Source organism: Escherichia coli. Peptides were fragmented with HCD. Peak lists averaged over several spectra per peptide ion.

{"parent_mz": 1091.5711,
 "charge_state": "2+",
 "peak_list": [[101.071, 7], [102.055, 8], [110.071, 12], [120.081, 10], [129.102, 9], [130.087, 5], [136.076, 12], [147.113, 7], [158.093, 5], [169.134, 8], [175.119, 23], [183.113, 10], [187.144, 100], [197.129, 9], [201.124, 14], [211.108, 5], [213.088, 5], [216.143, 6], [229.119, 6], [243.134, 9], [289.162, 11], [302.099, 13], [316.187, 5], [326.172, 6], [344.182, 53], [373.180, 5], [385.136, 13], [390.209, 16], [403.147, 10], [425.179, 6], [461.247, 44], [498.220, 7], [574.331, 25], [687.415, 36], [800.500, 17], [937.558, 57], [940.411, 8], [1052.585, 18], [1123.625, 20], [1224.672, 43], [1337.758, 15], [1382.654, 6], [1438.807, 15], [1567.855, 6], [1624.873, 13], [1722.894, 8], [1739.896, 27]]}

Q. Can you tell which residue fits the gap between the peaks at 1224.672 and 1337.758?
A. The separation is 113.086, consistent with leucine or isoleucine (L/I) at residue mass 113.084.

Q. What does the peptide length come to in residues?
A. 21 amino acid residues.

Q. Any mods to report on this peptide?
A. Yes (deamidation on N5).

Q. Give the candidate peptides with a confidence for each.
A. TLEVN(deam)GETITADHILIATGGR (confidence 0.99)

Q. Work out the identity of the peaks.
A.
102.055	imm(E)
110.071	imm(H)
158.093	y1-NH3
175.119	y1
187.144	a2
197.129	b2-H2O
201.124	internal EV-CO
211.108	internal EV-H2O
229.119	internal EV
243.134	internal LE
289.162	y3
302.099	internal N(deam)GE
316.187	a3
326.172	b3-H2O
344.182	b3
373.180	y4-NH3
390.209	y4
403.147	internal N(deam)GET
425.179	internal TADH
461.247	y5
574.331	y6
687.415	y7
800.500	y8
937.558	y9
1052.585	y10
1123.625	y11
1224.672	y12
1337.758	y13
1382.654	b13
1438.807	y14
1567.855	y15
1624.873	y16
1739.896	y17

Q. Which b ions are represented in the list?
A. b3 and b13.

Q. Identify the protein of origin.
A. Glutathione reductase (gor, P06715), residues 122 to 142.

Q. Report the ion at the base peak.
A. For m/z 187.144, the assignment is a2: the first 2 residues (TL), charge 1+, minus CO.

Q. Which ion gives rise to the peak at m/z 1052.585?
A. The ion y10 gives the peak at m/z 1052.585; it corresponds to the last 10 residues (DHILIATGGR), charge 1+.